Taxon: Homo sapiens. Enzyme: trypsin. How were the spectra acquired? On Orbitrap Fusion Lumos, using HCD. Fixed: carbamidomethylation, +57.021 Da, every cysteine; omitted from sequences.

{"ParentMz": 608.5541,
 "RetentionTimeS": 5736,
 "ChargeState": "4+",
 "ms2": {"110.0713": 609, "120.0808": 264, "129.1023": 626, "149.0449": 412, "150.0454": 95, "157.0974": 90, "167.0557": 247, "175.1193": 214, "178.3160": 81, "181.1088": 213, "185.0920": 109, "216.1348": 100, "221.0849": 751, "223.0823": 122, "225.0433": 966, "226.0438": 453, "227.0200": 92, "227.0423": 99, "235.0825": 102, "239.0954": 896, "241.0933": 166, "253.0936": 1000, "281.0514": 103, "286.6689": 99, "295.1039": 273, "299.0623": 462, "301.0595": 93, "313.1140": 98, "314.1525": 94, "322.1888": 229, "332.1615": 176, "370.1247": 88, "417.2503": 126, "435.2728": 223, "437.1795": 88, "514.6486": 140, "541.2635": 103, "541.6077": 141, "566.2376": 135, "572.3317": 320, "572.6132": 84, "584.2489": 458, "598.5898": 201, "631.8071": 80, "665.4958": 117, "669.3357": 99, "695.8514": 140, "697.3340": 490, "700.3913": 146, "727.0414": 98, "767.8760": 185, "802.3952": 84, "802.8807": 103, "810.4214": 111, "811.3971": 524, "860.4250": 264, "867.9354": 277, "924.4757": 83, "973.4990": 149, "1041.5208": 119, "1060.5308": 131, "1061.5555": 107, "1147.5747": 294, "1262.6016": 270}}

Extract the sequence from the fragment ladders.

The uncharged mass of the precursor at m/z 608.5541 (4+) is 2430.187 Da.

y ions in order from the C-terminus, measured from water plus a proton (19.018):
y1 175.1193: +156.1015 = R
y2 322.1888: +147.0695 = F
y3 435.2728: +113.0840 = L/I
y4 572.3317: +137.0589 = H
y5 700.3913: +128.0596 = Q
y6 860.4250: +160.0337 = C(+57.02)
y7 973.4990: +113.0740 = L/I
y8 1060.5308: +87.0318 = S
y9 1147.5747: +87.0439 = S
y10 1262.6016: +115.0269 = D
The gap from the last y ion to the whole peptide (MH+) is 1168.59, which corresponds to a gap (residues unknown)

b-ion series, N-terminus onward, starting at 1.007 (a proton):
b2 253.0936: +252.0863 = a gap that fits D + H (order open)
b4 437.1795: +184.0859 = a gap that fits P + S (order open)
b5 584.2489: +147.0694 = F
b6 697.3340: +113.0851 = L/I
b7 810.4214: +113.0874 = L/I
b 1041.5208: +231.0994 = a gap (residues unknown)

The complement of y 1262.6016 lies 128.08 from b 1041.5208: K

Result: <gap 252.0863><gap 184.0859>FLL<gap 231.0994>KDSSLCQHLFR, incomplete where a mass is shown. Any L could be I.

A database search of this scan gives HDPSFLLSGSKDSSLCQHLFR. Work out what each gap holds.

- HD: calculated 252.086, observed 252.0863
- PS: calculated 184.085, observed 184.0859
- SGS: calculated 231.086, observed 231.0994
The peptide's calculated mass is 2430.175 Da.

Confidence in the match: 99%
Fragment annotation:
253.0936  b_2
110.0713  imm. H
811.3971  y_14²⁺
697.3340  b_6
584.2489  b_5
572.3317  y_4
1147.5747  y_9
867.9354  y_15²⁺
1262.6016  y_10
120.0808  imm. F
860.4250  y_6
322.1888  y_2
435.2728  y_3
175.1193  y_1
767.8760  y_13²⁺
332.1615  int PSF
973.4990  y_7
700.3913  y_5
695.8514  y_11²⁺
566.2376  b_5-H2O
1060.5308  y_8
1041.5208  b_10
810.4214  b_7
185.0920  int PS
802.8807  y_14-NH3²⁺
541.2635  y_14³⁺
235.0825  b_2-H2O
216.1348  int SK
669.3357  a_6
286.6689  y_4²⁺
727.0414  y_19³⁺
314.1525  int PSF-H2O
157.0974  int PS-CO
437.1795  b_4
802.3952  y_14-H2O²⁺
924.4757  y_16²⁺
631.8071  y_10²⁺